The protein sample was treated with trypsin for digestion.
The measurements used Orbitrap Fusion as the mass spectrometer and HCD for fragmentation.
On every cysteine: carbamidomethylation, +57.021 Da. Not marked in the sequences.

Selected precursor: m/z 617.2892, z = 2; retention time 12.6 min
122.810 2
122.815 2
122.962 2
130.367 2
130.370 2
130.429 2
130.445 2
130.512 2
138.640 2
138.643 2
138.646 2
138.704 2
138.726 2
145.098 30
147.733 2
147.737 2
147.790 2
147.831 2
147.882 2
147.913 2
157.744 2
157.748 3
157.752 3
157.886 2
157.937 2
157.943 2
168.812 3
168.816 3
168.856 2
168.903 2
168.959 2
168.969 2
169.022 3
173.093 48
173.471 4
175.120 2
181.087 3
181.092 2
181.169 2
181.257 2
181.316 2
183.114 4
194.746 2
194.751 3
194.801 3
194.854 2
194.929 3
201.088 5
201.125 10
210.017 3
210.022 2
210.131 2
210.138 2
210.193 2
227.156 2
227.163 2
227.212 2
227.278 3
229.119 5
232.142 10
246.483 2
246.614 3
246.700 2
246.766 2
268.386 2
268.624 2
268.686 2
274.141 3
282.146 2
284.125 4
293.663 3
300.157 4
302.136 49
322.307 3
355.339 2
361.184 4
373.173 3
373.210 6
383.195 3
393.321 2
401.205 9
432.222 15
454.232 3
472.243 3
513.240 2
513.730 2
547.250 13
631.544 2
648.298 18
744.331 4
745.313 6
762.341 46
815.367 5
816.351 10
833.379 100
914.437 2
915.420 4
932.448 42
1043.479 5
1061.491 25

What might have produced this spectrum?
TAEVANTDAEGR, 99%

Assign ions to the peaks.
y1 at 175.12 | y2 at 232.14 | y3 at 361.18 | y4 at 432.22 | y5 at 547.25 | y6 at 648.30 | y7 at 762.34 | y8 at 833.38 | y9 at 932.45 | y10 at 1061.49 | b2 at 173.09 | b3 at 302.14 | b4 at 401.21 | b5 at 472.24 | y7-H2O at 744.33 | y7-NH3 at 745.31 | y8-H2O at 815.37 | y8-NH3 at 816.35 | y9-H2O at 914.44 | y9-NH3 at 915.42 | y10-H2O at 1043.48 | b3-H2O at 284.13 | b4-H2O at 383.20 | b5-H2O at 454.23 | a2 at 145.10 | a3 at 274.14 | a4 at 373.21 | AE internal at 201.09 | EV-CO internal at 201.13 | EV internal at 229.12 | AEV-H2O internal at 282.15 | AEV internal at 300.16

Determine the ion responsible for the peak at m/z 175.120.
For m/z 175.120, the assignment is y1: the last residue (R), charge 1+.

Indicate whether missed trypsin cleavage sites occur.
Missed sites: 0.

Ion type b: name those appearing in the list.
b2, b3, b4 and b5.